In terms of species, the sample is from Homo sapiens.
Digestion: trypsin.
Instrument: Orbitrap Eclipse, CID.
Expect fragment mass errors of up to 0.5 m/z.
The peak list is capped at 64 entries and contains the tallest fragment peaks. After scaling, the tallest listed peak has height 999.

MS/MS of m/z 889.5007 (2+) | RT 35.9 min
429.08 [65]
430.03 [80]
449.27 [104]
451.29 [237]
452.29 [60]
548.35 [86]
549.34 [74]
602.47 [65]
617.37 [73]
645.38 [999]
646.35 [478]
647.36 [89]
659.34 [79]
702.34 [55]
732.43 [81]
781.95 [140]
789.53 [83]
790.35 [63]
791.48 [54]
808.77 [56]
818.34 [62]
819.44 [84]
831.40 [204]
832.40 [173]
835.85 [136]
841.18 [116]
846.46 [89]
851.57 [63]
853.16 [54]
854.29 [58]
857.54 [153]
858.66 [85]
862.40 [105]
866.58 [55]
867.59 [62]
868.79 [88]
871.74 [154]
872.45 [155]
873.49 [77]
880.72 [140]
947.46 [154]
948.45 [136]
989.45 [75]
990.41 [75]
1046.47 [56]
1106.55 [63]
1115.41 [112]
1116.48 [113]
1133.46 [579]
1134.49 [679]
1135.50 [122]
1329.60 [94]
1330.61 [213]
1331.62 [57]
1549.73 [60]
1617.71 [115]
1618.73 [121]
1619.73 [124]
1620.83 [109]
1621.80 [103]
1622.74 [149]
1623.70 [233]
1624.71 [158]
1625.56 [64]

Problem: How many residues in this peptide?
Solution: Length: 13 residues.

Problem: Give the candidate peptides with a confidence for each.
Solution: [TMTpro]-GSPVGEGTGSPPK[TMTpro]
ID confidence: near certain
Other possibilities: nothing close

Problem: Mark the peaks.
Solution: b2 = 449.27 | y1 = 451.29 | y1 iso1 = 452.29 | y2 = 548.35 | a4 = 617.37 | y3 or b4 = 645.38 | b5 = 702.34 | y4 = 732.43 | y5 = 789.53 | b6 = 831.40 | y6-H2O = 872.45 | prec-H2O^2 = 880.72 | y7 = 947.46 | b8 = 989.45 | b9 = 1046.47 | y9-NH3 or b10-NH3 = 1116.48 | y9 or b10 = 1133.46 | y11 = 1329.60

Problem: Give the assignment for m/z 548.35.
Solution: m/z 548.35 is y2: the last 2 residues (PK), charge 1+.

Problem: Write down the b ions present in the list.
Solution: b2, b5, b6, b8 and b9.